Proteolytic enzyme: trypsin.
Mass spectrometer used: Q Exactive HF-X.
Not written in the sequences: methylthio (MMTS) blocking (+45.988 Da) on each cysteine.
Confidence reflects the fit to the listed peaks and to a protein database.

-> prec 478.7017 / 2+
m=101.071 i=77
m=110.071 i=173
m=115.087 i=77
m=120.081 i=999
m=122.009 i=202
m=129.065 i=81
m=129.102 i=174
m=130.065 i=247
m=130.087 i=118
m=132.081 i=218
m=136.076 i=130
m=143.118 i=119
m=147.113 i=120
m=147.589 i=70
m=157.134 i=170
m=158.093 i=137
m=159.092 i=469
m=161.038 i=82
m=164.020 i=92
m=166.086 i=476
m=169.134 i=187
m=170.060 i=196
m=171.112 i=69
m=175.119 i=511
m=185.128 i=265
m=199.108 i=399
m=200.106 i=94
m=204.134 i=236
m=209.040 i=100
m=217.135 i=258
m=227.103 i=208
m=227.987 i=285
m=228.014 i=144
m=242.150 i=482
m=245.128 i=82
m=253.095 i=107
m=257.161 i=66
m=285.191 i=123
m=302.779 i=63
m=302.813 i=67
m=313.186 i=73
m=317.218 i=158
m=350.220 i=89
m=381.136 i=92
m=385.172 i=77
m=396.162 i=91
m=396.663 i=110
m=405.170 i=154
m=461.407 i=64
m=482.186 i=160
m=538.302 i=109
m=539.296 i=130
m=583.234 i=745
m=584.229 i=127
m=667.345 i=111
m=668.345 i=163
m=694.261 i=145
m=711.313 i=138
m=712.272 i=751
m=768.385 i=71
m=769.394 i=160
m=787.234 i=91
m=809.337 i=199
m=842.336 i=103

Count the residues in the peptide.
It has 8 residues.

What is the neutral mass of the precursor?
It comes to 955.389 Da, via (m/z − 1.00728) × 2.

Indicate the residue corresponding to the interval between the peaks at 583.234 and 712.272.
Difference 129.038, in line with glutamate (E) (residue mass 129.043).

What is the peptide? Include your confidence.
{"FPETTGCR": 0.99}

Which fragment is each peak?
175.119 = y1 +R; 381.136 = y3 +GC; 482.186 = y4 +T; 583.234 = y5 +T; 712.272 = y6 +E; 809.337 = y7 +P; 405.170 = y7^2; 245.128 = b2 +FP; 158.093 = y1-NH3; 694.261 = y6-H2O; 396.162 = y7-H2O^2; 217.135 = a2; 120.081 = imm F

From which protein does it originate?
Aspartyl/asparaginyl beta-hydroxylase (ASPH, Q12797), residues 654 to 661.

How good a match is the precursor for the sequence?
Since the calculated m/z is 478.7019, the error works out to -0.3 ppm.